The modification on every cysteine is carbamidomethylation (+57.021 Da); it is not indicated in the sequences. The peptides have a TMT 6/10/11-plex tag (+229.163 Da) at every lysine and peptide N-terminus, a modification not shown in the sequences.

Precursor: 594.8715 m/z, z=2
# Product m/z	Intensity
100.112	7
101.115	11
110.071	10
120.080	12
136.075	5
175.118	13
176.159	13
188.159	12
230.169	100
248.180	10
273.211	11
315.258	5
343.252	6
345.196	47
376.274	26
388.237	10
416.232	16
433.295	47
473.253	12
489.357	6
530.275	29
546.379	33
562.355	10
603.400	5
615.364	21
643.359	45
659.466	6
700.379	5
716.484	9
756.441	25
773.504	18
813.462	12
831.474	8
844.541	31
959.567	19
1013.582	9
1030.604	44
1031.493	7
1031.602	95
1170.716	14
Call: DAGGIIGK
Est. probability: 99%
Alternative assignments: none
Modified residues: only the fixed ones
Molecular formula: C47[13C]8H95N11[15N]2O15
Explained intensity: 59%
Bonds covered: 7 of 7
Order taken from the database: none
Annotated peaks: 376.274 = y1 +K, 433.295 = y2 +G, 546.379 = y3 +I, 659.466 = y4 +I, 716.484 = y5 +G, 773.504 = y6 +G, 844.541 = y7 +A, 345.196 = b1 +D, 416.232 = b2 +A, 473.253 = b3 +G, 530.275 = b4 +G, 643.359 = b5 +I, 756.441 = b6 +I, 813.462 = b7 +G, 388.237 = a2, 615.364 = a5, 230.169 = whole tag

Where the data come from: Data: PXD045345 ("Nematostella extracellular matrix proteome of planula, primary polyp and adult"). Sample from Nematostella vectensis. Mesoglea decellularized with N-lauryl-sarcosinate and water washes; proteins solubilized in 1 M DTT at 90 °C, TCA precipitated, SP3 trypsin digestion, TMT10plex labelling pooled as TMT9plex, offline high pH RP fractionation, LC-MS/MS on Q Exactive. Recorded for this sample: material: decellularized mesoglea (extracellular matrix). The protein sample was treated with trypsin for digestion. Instrument for these spectra: Q Exactive.